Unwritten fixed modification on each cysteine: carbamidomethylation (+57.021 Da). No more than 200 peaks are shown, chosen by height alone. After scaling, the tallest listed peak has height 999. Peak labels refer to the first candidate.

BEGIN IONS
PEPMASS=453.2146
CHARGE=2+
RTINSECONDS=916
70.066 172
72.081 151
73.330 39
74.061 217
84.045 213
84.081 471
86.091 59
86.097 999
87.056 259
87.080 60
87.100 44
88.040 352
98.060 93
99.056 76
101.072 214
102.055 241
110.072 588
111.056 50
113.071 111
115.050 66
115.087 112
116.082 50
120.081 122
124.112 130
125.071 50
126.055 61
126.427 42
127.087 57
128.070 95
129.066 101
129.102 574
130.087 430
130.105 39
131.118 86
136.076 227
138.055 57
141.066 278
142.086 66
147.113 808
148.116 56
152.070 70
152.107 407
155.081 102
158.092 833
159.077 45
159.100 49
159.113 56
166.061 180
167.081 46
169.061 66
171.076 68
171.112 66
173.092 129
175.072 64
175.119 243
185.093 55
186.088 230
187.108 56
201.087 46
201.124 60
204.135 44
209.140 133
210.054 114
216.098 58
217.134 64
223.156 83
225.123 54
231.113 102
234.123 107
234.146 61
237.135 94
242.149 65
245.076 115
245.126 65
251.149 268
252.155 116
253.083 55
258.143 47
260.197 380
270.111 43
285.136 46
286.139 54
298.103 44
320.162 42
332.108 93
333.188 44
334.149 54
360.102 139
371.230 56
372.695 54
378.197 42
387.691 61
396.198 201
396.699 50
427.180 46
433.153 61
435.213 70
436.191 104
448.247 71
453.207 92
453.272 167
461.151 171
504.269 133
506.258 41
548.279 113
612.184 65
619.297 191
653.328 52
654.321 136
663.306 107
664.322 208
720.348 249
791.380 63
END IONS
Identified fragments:
* 74.061 = imm(T)
* 84.045 = imm(E-H2O)
* 84.081 = imm(K-NH3)
* 86.097 = imm(L/I)
* 87.056 = a1
* 87.100 = imm(L/I) M+1
* 88.040 = imm(D)
* 102.055 = imm(E)
* 129.102 = y1-H2O
* 130.087 = y1-NH3
* 130.105 = y1-H2O M+1
* 147.113 = y1
* 148.116 = y1 M+1
* 158.092 = a2
* 169.061 = b2-NH3
* 186.088 = b2
* 260.197 = y2
* 270.111 = b3-NH3
* 332.108 = internal-TDD
* 371.230 = y3-H2O
* 396.198 = y7²⁺
* 396.699 = y7²⁺ M+1
* 461.151 = internal-TDDE
* 504.269 = y4
* 619.297 = y5
* 720.348 = y6
* 791.380 = y7
Top candidate: NATDDEIK
Posterior probability: 0.55
Not ruled out: NASEDEIK, probability 0.40
Precursor neutral mass: 904.415 Da

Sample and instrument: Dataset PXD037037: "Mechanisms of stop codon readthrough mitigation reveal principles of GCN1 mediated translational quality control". Organisms in this study: Caenorhabditis elegans and Homo sapiens. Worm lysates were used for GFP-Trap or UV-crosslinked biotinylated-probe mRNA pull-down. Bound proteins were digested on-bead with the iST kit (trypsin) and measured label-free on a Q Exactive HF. The digest was prepared with trypsin. Precursors were fragmented using HCD; instrument: Q Exactive HF.